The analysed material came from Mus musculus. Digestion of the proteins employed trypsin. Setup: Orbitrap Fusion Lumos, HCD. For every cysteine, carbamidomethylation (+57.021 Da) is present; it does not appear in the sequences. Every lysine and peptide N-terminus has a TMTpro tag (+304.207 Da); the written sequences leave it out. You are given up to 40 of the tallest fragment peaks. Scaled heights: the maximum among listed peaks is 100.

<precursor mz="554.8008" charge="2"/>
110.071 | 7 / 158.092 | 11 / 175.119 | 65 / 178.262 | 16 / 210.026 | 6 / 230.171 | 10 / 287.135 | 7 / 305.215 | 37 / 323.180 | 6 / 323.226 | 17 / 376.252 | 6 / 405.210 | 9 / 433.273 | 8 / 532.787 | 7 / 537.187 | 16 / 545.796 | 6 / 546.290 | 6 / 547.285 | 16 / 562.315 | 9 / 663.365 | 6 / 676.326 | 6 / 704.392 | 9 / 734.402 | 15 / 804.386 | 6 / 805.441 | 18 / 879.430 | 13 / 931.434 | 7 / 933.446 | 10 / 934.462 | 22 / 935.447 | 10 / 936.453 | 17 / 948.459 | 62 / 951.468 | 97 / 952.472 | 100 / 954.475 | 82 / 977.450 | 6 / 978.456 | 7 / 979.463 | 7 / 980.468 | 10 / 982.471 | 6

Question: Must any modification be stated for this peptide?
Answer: No, there is none to report.

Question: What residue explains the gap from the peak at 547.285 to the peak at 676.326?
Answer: Subtraction gives 129.041, which matches the residue mass of glutamate (E) (129.043).

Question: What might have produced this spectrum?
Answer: QETAAER
Conf.: almost certain, 98%

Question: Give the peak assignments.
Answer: 158.09 y1-NH3; 175.12 y1; 287.14 y2-NH3; 305.22 whole tag; 433.27 b1; 545.80 precursor-H2O++; 546.29 precursor-NH3++; 547.29 y5; 562.32 b2; 663.37 b3; 676.33 y6; 734.40 b4; 805.44 b5

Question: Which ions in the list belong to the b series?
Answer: b1, b2, b3, b4 and b5.

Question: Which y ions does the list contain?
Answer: y1, y5 and y6.

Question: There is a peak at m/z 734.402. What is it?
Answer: What appears at m/z 734.402 is b4, namely the first 4 residues (QETA), charge 1+.

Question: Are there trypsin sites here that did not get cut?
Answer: No, none.